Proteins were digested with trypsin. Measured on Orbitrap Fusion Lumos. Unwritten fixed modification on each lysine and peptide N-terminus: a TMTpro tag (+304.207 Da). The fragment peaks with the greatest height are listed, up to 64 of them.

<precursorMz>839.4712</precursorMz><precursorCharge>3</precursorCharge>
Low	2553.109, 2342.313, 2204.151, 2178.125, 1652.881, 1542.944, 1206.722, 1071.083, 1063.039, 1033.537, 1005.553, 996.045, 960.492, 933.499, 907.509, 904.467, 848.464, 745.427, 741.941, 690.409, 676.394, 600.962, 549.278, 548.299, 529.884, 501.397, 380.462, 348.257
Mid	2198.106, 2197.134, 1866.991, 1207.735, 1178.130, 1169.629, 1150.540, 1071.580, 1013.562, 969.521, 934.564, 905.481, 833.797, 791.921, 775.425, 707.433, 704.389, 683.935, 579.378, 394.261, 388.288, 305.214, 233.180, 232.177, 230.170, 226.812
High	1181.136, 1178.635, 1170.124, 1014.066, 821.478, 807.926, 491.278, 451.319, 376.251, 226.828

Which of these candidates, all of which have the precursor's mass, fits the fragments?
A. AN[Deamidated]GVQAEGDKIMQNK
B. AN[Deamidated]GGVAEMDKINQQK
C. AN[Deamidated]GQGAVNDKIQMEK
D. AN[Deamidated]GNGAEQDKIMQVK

B
Ion types: b and y; matched: 8 for A, 20 for B, 7 for C and 7 for D.

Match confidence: firm, 99%
Peak labels:
305.214	cleaved tag
348.257	a1
376.251	b1
451.319	y1
491.278	b2
548.299	b3
579.378	y2
676.394	a5
683.935	y6++
690.409	y3-NH3
704.389	b5
707.433	y3
775.425	b6
791.921	b10++
821.478	y4
833.797	prec-NH3+++
848.464	b11++
904.467	b7
905.481	b12++
934.564	y5
969.521	b13++
1013.562	y13++
1014.066	y13++ 13C
1033.537	b14++
1071.083	y14++
1071.580	y14++ 13C
1150.540	b9